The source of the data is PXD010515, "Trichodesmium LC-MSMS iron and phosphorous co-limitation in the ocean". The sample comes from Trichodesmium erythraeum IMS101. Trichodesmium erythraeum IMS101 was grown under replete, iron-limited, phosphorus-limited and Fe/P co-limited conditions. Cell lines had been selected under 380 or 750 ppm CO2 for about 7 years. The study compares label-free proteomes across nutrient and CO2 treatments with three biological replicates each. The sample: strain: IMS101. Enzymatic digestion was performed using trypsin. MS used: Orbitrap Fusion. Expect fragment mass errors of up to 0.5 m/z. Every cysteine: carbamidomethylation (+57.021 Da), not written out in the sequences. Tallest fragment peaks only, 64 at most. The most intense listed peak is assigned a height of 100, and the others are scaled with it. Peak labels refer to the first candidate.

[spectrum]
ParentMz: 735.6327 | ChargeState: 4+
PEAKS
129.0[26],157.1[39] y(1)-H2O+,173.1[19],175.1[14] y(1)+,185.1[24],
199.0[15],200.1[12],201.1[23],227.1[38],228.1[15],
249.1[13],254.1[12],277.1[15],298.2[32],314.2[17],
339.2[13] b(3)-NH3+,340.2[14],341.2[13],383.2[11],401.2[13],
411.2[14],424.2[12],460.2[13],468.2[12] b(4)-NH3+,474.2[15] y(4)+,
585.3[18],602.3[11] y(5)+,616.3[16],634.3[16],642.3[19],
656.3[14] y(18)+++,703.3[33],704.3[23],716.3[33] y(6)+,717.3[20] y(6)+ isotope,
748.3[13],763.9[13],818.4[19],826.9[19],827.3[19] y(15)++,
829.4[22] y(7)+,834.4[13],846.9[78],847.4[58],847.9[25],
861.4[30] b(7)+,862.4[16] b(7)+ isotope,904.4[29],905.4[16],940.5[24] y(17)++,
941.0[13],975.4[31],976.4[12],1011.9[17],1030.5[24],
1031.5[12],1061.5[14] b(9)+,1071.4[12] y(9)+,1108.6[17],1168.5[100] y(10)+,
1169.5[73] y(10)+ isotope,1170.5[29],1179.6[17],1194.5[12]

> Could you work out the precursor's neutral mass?
The value is 2938.502 Da, the product of (m/z − 1.00728) and 4.

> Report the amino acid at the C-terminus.
Arginine, i.e. R.

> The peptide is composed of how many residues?
The peptide is 26 residues long.

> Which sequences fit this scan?
NLKENFDLSPEAIATKPEIINQSPDR
Estimated confidence: high

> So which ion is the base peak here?
m/z 1168.5 is identified as y(10)+, representing the last 10 residues (PEIINQSPDR), charge 1+.